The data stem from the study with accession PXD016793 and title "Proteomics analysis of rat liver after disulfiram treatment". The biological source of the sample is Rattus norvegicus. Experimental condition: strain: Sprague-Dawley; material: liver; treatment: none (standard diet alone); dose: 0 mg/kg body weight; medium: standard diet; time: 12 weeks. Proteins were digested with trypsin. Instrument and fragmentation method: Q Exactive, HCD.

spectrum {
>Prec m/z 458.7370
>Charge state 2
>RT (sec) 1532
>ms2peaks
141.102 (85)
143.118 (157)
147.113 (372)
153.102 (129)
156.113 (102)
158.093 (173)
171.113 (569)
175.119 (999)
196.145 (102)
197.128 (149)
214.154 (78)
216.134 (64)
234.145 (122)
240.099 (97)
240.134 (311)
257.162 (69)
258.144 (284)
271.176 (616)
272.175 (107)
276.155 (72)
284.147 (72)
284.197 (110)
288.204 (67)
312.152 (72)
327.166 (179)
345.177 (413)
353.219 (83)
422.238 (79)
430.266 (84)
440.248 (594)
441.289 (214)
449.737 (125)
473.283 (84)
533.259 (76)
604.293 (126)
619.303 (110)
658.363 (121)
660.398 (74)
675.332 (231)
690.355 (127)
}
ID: QLAAEQEK - fairly confident, 90%
PTMs: none
Error: -7.3 ppm
Protein: Electron transfer flavoprotein-ubiquinone oxidoreductase, mitochondrial (Etfdh, Q6UPE1)
Residues: 88-95
Taxon: Rattus norvegicus
Stretches of unproven order: Q1-L2, E5-Q6
Marked peaks:
ion	m/z
y1	147.113
y2-H2O	258.144
y6	675.332
y5	604.293
precursor-H2O++	449.737
a2	214.154
y4	533.259
y2	276.155